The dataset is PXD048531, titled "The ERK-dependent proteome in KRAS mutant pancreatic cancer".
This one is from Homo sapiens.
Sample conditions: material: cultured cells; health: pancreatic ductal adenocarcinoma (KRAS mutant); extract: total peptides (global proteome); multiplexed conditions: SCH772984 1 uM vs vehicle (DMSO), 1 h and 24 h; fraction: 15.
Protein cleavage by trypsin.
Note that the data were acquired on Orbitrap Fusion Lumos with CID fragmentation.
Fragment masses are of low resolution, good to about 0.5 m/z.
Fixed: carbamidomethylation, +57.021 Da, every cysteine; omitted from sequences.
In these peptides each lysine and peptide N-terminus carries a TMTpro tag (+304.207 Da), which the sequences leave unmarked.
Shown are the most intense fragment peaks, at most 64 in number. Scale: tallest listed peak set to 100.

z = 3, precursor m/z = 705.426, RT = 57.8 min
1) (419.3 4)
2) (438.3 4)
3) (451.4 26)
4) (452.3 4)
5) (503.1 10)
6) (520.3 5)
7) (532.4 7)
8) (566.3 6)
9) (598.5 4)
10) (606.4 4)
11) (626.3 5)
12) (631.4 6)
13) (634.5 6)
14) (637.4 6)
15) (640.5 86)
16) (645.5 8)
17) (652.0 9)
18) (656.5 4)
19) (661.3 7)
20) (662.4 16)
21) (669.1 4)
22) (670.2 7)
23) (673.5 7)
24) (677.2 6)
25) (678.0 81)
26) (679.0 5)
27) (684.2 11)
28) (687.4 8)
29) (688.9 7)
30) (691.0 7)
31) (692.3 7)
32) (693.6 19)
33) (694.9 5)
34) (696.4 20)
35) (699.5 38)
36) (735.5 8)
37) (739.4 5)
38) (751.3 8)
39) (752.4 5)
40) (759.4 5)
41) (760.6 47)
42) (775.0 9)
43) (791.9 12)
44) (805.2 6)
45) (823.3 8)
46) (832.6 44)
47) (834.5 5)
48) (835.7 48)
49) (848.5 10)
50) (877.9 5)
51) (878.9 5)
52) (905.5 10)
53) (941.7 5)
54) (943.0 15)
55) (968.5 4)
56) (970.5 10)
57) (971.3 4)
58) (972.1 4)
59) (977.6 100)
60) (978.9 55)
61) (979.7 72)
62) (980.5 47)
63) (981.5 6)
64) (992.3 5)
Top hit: NILDSKPTAN(+0.98)K [0.99]
Formula: C75[13C]21H163N17[15N]6O28 | Intensity explained: 43% | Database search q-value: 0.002 | From protein: Coronin-1C (CORO1C, Q9ULV4)
Fragment assignments: 419.3 -> b1, 451.4 -> y1, 452.3 -> y1 iso1, 532.4 -> b2, 634.5 -> y6²⁺, 637.4 -> y3, 640.5 -> b6²⁺, 645.5 -> b3, 678.0 -> y7²⁺, 699.5 -> prec-H2O³⁺, 735.5 -> y8²⁺, 760.6 -> b4, 775.0 -> b9²⁺, 791.9 -> y9²⁺, 832.6 -> b10²⁺, 835.7 -> y5, 848.5 -> y10²⁺